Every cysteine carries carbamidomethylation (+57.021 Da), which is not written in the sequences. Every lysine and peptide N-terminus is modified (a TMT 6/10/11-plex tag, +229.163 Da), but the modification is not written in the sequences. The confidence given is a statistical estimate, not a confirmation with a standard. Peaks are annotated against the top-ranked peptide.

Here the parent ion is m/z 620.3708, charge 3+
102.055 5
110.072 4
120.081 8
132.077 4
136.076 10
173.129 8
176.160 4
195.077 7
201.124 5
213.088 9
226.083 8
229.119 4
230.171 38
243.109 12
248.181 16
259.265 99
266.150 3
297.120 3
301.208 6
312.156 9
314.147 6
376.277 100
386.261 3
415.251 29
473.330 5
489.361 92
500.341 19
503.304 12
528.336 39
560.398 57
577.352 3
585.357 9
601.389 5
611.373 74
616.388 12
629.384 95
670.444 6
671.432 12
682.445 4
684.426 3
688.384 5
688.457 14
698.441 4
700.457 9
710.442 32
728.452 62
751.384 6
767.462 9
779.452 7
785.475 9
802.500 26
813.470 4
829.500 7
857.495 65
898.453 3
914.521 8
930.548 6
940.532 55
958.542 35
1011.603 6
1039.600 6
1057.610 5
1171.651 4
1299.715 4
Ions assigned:
* 376.277 = y1 +K
* 489.361 = y2 +I
* 560.398 = y3 +A
* 688.457 = y4 +Q
* 802.500 = y5 +N
* 301.208 = b1 +A
* 415.251 = b2 +N
* 528.336 = b3 +I
* 629.384 = b4 +T
* 728.452 = b5 +V
* 857.495 = b6 +E
* 958.542 = b7 +T
* 1057.610 = b8 +V
* 1171.651 = b9 +N
* 1299.715 = b10 +Q
* 670.444 = y4-H2O
* 671.432 = y4-NH3
* 785.475 = y5-NH3
* 611.373 = b4-H2O
* 710.442 = b5-H2O
* 940.532 = b7-H2O
* 1039.600 = b8-H2O
* 500.341 = a3
* 601.389 = a4
* 700.457 = a5
* 829.500 = a6
* 930.548 = a7
* 173.129 = internal TV-CO
* 201.124 = internal TV
* 229.119 = internal VE
* 243.109 = internal NQ
* 314.147 = internal NQA
* 102.055 = imm(E)
* 230.171 = cleaved tag
Best candidate: ANITVETVNQAIK (99%)
Modifications: only the fixed ones
Theoretical neutral mass: 1858.0930 Da
Matched intensity: 77%
Protein match: Uncharacterized protein YtoQ (ytoQ, O34305)
Organism: Bacillus subtilis
Precursor neutral mass: 1858.091 Da
Order taken from the database: none

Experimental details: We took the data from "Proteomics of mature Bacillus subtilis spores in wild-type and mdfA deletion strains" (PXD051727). In terms of species, the sample is from Bacillus subtilis PY79. Recorded for this sample: strain: PY79; material: mature spores; extract: high pH reversed-phase peptide fraction; fraction: 5. The digesting enzyme was trypsin. Run on Orbitrap Fusion.